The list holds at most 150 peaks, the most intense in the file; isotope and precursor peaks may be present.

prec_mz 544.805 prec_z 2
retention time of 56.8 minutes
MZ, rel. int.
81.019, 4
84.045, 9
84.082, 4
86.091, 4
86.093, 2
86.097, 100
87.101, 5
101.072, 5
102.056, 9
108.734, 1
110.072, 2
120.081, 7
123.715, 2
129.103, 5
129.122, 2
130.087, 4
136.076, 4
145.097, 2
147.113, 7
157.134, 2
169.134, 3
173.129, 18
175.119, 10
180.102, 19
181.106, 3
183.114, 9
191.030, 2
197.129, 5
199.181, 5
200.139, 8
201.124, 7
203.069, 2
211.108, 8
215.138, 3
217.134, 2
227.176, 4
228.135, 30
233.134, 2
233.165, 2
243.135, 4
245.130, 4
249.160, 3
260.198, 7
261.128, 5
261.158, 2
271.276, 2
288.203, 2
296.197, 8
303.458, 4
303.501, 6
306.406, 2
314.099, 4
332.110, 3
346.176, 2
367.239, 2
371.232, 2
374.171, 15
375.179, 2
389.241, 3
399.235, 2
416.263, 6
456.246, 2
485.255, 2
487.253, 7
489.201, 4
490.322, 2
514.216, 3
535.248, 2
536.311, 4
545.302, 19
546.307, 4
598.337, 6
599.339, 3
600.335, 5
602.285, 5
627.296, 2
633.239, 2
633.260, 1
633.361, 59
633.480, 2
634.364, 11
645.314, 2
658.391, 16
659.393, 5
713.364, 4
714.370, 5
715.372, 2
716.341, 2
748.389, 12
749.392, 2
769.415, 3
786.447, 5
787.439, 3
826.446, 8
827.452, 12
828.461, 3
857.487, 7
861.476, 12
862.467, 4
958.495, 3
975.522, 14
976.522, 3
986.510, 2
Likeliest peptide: INLDPFEIK, probability 0.99
Modifications: none
Molecular formula: C51H81N11O15
Protein: ABC-type glutathione-S-conjugate transporter (MRP, Q7KTC0)
Species: Drosophila melanogaster
Residues whose order the peaks leave open: none
Ion assignments: 84.045 is imm(E-H2O); 84.082 is imm(K-NH3); 86.097 is imm(L/I); 87.101 is imm(L/I) iso1; 102.056 is imm(E); 120.081 is imm(F); 129.103 is y(1)-H2O; 130.087 is y(1)-NH3; 147.113 is y(1); 200.139 is a(2); 211.108 is b(2)-NH3; 215.138 is int EI-CO; 217.134 is int PF-CO; 228.135 is b(2); 243.135 is int EI; 245.130 is int PF; 260.198 is y(2); 371.232 is y(3)-H2O; 374.171 is int PFE; 389.241 is y(3); 456.246 is b(4); 489.201 is int DPFE; 536.311 is y(4); 633.361 is y(5); 634.364 is y(5) iso1; 748.389 is y(6); 749.392 is y(6) iso1; 861.476 is y(7); 958.495 is y(8)-NH3; 975.522 is y(8); 976.522 is y(8) iso1

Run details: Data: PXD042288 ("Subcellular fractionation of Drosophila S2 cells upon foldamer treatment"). Sample source (organism): Drosophila melanogaster. Recorded for this sample: material: cultured cells; medium: Schneider's Drosophila medium; time: 48 h. Protease used: trypsin. Spectra were recorded on Q Exactive HF using HCD fragmentation.